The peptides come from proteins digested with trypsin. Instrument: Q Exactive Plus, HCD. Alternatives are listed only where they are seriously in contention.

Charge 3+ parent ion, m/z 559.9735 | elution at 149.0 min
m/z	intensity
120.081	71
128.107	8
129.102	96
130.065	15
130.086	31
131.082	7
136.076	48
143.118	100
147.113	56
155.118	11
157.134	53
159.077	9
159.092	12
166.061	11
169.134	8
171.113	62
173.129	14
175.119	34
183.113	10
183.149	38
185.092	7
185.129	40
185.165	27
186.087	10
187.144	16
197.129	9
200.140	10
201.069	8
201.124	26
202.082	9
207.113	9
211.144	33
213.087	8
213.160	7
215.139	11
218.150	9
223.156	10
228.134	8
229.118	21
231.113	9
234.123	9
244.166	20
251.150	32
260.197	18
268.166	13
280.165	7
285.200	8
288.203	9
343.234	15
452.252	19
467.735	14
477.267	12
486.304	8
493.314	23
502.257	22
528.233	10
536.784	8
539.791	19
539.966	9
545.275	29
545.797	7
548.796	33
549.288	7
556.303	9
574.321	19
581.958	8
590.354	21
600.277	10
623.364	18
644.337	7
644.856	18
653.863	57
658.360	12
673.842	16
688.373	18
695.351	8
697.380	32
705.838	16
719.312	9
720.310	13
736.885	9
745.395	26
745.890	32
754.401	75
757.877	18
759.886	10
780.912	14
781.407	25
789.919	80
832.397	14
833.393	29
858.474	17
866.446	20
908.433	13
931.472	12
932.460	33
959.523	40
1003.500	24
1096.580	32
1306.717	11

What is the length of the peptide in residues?
Residue count: 15.

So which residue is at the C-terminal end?
Lysine, i.e. K.

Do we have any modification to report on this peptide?
Yes, the peptide has N-ethylmaleimide on C13.

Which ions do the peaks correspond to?
y1+: 147.113
y2+: 260.197
y4+: 545.275
y5+: 658.360
y7+: 858.474
y8+: 959.523
y9+: 1096.580
y9++: 548.796
y11+: 1306.717
y11++: 653.863
y12++: 697.380
y13++: 754.401
y14++: 789.919
b2+: 171.113
y1-H2O+: 129.102
y1-NH3+: 130.086
y9-H2O++: 539.791
y11-H2O++: 644.856
y12-H2O++: 688.373
y13-H2O++: 745.395
y13-NH3++: 745.890
y14-H2O++: 780.912
y14-NH3++: 781.407
a2+: 143.118
int(SL-CO): 173.129
int(SL-H2O): 183.113
int(PL-CO): 183.149
int(SP): 185.092
int(AN): 186.087
int(SL): 201.124
int(NS): 202.082
int(PL): 211.144
int(LH-CO): 223.156
int(LH): 251.150

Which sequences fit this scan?
VANSPLHTSLIGC(+125.05)IK, probability 99%